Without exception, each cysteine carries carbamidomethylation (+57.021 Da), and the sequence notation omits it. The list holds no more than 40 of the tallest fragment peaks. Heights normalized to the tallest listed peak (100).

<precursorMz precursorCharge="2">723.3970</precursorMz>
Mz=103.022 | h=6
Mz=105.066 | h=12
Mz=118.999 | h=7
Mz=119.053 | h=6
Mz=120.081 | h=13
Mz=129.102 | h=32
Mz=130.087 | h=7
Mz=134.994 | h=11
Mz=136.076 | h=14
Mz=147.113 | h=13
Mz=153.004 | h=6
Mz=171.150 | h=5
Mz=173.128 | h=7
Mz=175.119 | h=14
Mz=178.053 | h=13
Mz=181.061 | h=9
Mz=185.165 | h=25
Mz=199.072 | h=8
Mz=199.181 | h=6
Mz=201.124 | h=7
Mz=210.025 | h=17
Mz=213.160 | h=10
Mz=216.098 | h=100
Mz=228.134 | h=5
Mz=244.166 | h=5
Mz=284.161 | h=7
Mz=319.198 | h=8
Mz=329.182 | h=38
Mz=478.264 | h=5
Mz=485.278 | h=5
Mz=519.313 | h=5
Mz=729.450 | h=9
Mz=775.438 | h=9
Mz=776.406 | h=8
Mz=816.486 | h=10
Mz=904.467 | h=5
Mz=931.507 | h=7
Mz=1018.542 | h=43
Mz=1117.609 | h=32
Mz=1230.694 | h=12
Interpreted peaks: y1 (147.113) | y3 (319.198) | y5 (519.313) | y7 (729.450) | y8 (816.486) | y9 (931.507) | y10 (1018.542) | y11 (1117.609) | y12 (1230.694) | b2 (216.098) | b3 (329.182) | y1-H2O (129.102) | y1-NH3 (130.087) | b2-NH3 (199.072) | int(LS-CO) (173.128) | int(IV-CO) (185.165) | int(LS) (201.124) | int(IV) (213.160)
Peptide call: SQIVSDSPLSIATK
Confidence in the match: 0.99
Alternative assignments: none found
Calculated mass: 1444.7773 Da | Error: +1.5 ppm | Bonds covered: 9 of 13 | Source protein: Pre-mRNA-splicing factor RSE1 (RSE1, Q04693) | Protein's organism: Saccharomyces cerevisiae | Precursor neutral mass: 1444.779 Da | Residues the ladder does not order: S1-Q2, P8-L9, S10-I11, A12-T13

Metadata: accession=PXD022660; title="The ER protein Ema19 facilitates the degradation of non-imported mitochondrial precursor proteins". Species in the dataset: Chlamydomonas reinhardtii and Saccharomyces cerevisiae. Recorded for this sample: material: cell lysate; medium: full medium with 2% glucose; extract: GFP-Trap co-immunoprecipitation, on-bead tryptic digest. Peptides were generated by digestion with trypsin. Measured on Q Exactive HF. The peak lists were processed by MaxQuant, which moves fragments of known charge to their 1+ m/z.